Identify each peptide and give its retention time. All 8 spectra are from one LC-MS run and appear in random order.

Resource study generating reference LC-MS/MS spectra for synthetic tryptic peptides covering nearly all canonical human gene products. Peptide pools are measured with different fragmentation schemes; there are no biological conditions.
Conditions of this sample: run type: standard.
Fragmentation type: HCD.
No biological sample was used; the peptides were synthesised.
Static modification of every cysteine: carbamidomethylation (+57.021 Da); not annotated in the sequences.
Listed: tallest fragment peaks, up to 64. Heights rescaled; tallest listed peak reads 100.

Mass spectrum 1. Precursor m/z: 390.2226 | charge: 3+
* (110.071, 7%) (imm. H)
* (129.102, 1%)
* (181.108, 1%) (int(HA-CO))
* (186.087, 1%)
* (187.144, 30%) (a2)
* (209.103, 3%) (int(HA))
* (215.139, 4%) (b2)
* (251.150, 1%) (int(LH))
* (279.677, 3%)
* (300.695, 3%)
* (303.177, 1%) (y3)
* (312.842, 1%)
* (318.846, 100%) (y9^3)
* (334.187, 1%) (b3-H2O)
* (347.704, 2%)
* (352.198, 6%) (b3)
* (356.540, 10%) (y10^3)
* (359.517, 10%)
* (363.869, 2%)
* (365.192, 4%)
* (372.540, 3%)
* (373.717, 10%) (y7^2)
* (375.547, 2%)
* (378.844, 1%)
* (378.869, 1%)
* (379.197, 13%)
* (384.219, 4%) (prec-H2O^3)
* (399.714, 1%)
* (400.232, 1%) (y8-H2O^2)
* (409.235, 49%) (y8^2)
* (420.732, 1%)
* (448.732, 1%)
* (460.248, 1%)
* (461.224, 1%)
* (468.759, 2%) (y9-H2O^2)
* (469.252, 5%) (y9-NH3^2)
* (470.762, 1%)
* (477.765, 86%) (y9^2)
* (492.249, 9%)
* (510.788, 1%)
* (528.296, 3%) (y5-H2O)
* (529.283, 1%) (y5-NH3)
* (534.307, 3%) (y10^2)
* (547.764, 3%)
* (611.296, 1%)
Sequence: TLHASLSRAGR (prob. 0.99)
Recorded at 15.5 min

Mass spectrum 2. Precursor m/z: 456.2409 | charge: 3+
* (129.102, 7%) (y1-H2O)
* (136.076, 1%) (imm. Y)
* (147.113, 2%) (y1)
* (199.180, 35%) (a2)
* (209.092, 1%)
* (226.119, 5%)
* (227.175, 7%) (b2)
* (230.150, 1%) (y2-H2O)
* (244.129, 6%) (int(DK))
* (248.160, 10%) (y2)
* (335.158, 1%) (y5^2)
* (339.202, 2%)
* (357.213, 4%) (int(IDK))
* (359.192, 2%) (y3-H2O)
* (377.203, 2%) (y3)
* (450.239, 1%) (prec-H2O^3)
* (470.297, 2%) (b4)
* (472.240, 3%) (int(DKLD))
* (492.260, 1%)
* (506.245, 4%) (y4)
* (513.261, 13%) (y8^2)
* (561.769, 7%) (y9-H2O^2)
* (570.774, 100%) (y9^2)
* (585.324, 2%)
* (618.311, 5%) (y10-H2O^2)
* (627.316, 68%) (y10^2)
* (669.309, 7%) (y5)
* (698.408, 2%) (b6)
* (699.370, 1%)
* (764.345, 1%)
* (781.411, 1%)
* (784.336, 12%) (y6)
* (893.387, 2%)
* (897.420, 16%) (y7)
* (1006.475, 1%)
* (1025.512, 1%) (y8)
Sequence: LIDKLDYEETK (prob. 0.99)
Recorded at 27.6 min

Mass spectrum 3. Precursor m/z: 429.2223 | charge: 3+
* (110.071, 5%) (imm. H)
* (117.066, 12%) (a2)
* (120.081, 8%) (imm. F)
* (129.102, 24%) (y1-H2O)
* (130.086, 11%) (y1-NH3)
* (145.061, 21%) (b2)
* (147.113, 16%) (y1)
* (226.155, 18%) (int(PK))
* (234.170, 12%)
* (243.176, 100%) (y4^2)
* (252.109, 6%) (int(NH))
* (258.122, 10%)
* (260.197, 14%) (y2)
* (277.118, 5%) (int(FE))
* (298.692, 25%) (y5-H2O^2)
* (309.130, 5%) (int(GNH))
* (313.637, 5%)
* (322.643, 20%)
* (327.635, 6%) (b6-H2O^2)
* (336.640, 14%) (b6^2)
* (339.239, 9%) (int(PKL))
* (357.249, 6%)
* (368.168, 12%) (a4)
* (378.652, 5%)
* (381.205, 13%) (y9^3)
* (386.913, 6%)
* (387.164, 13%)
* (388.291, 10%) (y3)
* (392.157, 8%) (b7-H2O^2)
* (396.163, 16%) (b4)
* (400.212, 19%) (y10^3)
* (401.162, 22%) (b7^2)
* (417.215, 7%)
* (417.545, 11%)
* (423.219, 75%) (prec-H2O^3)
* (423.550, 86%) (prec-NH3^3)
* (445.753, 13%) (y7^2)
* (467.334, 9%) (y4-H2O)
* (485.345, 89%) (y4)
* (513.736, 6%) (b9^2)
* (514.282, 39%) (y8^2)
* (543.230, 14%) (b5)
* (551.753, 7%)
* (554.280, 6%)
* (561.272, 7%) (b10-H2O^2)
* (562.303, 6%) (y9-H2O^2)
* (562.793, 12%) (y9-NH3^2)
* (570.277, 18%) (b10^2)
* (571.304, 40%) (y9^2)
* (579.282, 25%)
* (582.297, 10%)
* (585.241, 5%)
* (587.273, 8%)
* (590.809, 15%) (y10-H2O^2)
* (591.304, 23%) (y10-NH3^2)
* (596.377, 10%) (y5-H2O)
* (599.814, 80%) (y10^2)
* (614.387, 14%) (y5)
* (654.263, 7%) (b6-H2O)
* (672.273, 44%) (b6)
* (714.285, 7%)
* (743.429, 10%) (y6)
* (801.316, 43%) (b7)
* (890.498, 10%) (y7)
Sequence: SGNHFEEPKLK (prob. 0.99)
Recorded at 20.6 min

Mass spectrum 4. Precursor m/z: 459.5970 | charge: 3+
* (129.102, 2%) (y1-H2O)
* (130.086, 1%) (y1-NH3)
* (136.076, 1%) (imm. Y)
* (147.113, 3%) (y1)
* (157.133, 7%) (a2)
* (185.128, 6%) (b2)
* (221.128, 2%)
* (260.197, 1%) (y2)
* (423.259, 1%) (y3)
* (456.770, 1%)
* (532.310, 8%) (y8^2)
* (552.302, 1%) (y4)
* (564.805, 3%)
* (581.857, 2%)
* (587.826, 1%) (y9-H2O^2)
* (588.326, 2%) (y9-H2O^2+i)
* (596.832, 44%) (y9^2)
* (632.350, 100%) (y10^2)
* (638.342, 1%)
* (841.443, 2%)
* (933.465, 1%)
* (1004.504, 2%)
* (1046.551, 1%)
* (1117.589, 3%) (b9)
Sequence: IAELREIEYIK (prob. 0.99)
Recorded at 36.6 min

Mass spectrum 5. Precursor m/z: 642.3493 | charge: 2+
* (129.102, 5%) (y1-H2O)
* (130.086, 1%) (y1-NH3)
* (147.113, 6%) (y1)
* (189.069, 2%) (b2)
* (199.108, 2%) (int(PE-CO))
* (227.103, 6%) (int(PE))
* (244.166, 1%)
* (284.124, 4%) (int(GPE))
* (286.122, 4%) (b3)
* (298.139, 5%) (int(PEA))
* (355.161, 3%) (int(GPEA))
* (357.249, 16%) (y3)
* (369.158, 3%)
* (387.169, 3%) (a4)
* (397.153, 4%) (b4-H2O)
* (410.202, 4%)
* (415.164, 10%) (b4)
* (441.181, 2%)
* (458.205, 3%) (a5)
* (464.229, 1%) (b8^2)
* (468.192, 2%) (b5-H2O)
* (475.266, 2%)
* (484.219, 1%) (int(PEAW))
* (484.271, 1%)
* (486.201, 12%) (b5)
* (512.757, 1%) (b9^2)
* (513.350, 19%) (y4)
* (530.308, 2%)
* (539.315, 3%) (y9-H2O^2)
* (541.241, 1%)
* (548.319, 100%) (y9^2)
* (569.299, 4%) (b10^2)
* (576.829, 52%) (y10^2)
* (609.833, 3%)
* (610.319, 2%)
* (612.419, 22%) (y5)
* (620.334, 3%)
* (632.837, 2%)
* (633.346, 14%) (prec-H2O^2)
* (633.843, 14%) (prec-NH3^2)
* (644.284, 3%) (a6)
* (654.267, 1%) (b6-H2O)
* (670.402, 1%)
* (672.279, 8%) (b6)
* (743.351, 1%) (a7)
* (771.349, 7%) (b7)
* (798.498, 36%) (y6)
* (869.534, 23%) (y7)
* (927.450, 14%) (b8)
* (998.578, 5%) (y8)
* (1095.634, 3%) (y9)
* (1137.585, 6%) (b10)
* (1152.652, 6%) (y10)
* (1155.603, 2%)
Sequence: MGPEAWVRPLK (prob. 0.99)
Recorded at 35.6 min

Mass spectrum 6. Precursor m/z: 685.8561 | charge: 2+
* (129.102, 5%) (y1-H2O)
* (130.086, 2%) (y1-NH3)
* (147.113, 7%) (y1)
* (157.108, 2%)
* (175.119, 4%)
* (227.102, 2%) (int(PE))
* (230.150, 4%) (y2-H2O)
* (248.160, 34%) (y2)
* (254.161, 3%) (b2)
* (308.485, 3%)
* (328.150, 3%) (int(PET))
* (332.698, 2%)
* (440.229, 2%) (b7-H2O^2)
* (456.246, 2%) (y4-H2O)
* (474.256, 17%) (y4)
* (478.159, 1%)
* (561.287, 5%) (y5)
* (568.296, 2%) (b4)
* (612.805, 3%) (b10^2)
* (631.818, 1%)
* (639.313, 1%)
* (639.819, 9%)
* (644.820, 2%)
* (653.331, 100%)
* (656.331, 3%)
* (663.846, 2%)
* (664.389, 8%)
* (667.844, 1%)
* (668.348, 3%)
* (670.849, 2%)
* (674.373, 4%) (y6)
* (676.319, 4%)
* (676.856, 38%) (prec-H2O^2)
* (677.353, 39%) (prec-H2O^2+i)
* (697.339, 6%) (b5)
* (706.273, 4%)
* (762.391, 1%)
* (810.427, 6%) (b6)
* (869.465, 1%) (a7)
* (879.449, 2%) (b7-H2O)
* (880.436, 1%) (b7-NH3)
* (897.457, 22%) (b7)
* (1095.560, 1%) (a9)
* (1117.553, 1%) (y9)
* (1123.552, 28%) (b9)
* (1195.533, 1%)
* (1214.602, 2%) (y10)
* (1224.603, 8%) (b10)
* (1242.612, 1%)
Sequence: RPQWELSPETK (prob. 0.99)
Recorded at 28.4 min

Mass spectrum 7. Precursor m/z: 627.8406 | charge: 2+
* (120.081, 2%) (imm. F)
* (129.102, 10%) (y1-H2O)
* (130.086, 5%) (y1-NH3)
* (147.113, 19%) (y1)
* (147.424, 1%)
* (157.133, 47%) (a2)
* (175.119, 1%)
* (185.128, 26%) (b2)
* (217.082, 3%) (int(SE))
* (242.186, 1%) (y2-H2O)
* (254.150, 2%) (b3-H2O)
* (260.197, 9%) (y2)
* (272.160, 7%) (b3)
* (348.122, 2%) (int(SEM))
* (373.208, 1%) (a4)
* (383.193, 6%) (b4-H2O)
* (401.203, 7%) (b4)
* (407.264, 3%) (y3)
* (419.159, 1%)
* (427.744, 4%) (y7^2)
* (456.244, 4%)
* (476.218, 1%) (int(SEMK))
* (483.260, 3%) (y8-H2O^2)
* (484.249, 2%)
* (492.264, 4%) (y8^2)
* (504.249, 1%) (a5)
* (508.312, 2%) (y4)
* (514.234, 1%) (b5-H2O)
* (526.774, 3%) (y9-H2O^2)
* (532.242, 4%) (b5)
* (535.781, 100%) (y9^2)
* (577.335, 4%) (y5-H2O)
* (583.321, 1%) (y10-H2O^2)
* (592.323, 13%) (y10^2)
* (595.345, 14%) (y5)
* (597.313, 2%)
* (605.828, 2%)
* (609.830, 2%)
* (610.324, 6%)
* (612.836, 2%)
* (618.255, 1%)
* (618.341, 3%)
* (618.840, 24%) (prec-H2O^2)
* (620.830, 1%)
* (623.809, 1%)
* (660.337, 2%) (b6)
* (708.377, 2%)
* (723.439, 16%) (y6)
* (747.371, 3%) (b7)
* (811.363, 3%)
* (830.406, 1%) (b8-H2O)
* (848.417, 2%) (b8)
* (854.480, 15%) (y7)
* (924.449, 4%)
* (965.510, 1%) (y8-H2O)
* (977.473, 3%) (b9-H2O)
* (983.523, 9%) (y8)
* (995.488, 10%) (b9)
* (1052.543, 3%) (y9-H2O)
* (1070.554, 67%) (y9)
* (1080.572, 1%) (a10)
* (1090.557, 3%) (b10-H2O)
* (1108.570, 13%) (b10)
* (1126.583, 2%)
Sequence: AISEMKSTFLK (prob. 0.99)
Recorded at 31.3 min

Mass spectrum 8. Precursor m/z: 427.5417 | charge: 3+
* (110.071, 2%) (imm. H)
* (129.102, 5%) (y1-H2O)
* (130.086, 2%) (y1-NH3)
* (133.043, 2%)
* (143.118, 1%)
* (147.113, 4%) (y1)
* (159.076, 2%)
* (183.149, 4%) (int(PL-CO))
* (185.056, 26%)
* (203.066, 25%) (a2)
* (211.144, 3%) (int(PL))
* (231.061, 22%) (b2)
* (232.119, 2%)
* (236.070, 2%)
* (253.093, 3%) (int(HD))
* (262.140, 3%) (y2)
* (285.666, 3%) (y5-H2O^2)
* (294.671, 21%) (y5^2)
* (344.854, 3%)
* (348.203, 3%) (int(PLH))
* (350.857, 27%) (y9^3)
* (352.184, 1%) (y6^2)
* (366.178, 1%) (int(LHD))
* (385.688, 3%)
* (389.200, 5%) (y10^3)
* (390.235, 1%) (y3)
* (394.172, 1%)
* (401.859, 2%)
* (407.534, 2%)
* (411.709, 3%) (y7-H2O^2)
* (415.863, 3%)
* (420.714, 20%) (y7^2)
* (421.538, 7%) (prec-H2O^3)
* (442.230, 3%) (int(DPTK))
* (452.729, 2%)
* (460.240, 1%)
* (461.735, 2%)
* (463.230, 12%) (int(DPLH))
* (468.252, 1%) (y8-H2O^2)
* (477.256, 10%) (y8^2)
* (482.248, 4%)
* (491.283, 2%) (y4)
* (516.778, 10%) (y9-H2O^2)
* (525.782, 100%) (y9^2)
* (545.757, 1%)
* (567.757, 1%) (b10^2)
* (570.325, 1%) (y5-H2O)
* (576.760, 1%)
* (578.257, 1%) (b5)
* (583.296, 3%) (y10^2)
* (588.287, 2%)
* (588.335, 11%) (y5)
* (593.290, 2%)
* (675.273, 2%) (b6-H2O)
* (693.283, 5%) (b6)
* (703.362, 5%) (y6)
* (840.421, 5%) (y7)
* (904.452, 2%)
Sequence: DDPLHDPTKDK (prob. 0.99)
Recorded at 17.6 min